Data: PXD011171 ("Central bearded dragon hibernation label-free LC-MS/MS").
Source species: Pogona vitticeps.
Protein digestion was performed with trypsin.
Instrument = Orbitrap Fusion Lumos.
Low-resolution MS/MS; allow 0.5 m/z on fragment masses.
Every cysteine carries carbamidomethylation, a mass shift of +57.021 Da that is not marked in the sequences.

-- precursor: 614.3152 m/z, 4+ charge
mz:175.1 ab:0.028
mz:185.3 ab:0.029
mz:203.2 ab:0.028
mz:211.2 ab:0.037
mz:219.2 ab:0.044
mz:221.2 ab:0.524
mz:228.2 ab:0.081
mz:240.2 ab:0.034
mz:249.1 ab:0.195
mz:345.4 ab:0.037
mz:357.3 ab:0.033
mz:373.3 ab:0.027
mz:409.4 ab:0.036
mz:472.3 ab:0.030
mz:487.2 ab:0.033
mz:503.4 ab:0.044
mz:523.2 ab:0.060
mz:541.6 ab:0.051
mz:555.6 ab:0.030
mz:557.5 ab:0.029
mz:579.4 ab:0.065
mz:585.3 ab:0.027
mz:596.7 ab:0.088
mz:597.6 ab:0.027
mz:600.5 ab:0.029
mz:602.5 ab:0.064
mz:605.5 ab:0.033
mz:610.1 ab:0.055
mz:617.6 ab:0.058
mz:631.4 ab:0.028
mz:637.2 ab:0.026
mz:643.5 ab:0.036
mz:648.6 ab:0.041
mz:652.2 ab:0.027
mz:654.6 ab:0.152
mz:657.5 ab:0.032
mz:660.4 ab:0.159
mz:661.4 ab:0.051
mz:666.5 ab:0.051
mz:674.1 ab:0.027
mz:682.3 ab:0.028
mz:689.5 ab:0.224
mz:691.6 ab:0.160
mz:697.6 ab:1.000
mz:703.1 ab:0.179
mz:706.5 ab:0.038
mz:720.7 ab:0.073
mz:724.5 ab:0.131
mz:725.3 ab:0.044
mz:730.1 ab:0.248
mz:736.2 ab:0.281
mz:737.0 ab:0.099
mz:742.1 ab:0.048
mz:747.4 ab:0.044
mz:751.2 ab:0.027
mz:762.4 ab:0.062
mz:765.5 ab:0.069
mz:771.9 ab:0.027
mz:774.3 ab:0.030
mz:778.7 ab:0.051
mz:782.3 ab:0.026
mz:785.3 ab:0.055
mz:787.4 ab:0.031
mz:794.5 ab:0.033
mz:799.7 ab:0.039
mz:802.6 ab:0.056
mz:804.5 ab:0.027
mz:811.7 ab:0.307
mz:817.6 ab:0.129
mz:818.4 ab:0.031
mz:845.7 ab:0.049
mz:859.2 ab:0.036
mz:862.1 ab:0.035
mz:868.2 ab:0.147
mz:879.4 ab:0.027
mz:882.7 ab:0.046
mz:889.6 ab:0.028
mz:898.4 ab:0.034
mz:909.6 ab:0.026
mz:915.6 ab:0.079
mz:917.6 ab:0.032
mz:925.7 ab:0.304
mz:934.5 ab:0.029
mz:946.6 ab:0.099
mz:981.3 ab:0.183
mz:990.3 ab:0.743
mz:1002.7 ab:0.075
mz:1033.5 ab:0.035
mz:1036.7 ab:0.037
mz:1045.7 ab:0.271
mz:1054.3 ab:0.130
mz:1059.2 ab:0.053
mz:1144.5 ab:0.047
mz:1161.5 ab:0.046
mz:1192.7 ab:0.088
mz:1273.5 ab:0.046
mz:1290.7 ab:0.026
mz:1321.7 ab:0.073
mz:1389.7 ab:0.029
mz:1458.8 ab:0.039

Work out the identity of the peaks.
503.4 = y4 | 602.5 = y5 | 689.5 = y6 | 817.6 = y7 | 946.6 = y8 | 1045.7 = y9 | 1192.7 = y10 | 596.7 = y10 2+ | 1321.7 = y11 | 1458.8 = y12 | 730.1 = y12 2+ | 811.7 = y13 2+ | 868.2 = y14 2+ | 925.7 = y15 2+ | 990.3 = y16 2+ | 660.4 = y16 3+ | 1054.3 = y17 2+ | 703.1 = y17 3+ | 736.2 = y18 3+ | 249.1 = b2 | 357.3 = y3-NH3 | 585.3 = y5-NH3 | 981.3 = y16-H2O 2+ | 221.2 = a2 | 818.4 = y7 iso1

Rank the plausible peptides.
1) TFVQEDIYHEFVEKSVERAK [very strong, 99%]

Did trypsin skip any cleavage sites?
2 missed, following K14 and R18.

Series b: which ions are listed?
b2.

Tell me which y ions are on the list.
y4, y5, y6, y7, y8, y9, y10, y11, y12, y13, y14, y15, y16, y17 and y18.